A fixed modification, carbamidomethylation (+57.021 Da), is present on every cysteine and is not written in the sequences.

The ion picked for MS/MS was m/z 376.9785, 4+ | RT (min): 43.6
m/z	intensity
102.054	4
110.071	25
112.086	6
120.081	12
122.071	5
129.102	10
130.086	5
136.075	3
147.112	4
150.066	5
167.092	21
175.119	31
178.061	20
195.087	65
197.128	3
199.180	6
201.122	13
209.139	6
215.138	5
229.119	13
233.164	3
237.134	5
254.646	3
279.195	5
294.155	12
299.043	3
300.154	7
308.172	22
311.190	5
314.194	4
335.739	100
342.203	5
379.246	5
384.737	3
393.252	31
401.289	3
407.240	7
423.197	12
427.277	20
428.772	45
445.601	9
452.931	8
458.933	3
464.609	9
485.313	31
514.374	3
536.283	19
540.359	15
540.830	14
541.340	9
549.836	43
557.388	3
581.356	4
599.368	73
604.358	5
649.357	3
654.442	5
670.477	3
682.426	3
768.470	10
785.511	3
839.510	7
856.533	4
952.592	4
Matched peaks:
y1 +R 175.12
y4 +LLR 557.39
y4^2 279.20
y5 +L 670.48
y5^2 335.74
y6^2 +D 393.25
y7 +A 856.53
y7^2 428.77
y8^2 +L 485.31
y9^2 +E 549.84
y10^2 +V 599.37
y11^3 +H 445.60
y12^3 +G 464.61
b3 +LGH 308.17
b4 +V 407.24
b5 +E 536.28
y2-NH3 314.19
y3-NH3 427.28
y4-NH3 540.36
y6-NH3 768.47
y6-NH3^2 384.74
y7-NH3 839.51
y8-NH3 952.59
y9-H2O^2 540.83
a4 379.25
internal-GH-CO 167.09
internal-GH 195.09
internal-VE-CO 201.12
internal-HV-CO 209.14
internal-VE 229.12
internal-HV 237.13
internal-GHV 294.16
internal-LAD 300.15
internal-VEL 342.20
internal-GHVE 423.20
imm. E 102.05
imm. H 110.07
imm. R-NH3 112.09
Plausible peptides:
1. LGHVELADLLLRR: almost certain, 99%
PTMs: none; Precursor mass error: -2.4 ppm; Explained intensity: 83%; Measured neutral mass: 1503.885 Da; Order not fixed by the main ion series: L10-R12

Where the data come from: Sample details: run type: standard. The method of fragmentation was HCD. No biological sample was used; the peptides were synthesised.